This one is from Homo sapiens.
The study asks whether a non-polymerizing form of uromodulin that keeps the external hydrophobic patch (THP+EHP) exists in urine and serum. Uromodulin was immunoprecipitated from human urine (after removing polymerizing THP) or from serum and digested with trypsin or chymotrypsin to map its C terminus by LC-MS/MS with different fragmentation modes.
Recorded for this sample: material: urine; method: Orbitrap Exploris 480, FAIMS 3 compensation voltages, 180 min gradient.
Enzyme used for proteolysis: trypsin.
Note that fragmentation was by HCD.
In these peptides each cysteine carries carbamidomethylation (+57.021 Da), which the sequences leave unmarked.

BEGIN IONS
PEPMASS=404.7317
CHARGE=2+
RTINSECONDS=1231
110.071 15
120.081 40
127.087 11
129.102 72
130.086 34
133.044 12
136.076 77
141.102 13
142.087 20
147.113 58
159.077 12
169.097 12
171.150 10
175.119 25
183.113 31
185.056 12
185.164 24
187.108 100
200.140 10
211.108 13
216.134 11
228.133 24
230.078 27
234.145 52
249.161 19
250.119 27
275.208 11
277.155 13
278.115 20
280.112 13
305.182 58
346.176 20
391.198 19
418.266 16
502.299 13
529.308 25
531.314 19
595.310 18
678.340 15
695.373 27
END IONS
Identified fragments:
y1-H2O: 129.102
y1-NH3: 130.086
immonium Y: 136.076
y1: 147.113
a2: 200.140
b2-NH3: 211.108
y2-H2O: 216.134
b2: 228.133
y2: 234.145
y3: 305.182
b3: 391.198
y4: 418.266
y6-NH3: 678.340
y6: 695.373
Sequences that fit:
  LNYIASK | 0.99
Elemental formula: C37H61N9O11; Error: -0.3 ppm; Share of listed intensity explained: 46%; Bond coverage: 6 of 6; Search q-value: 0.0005; Cleavage: one end was not made by the enzyme; Order not fixed by the main ion series: none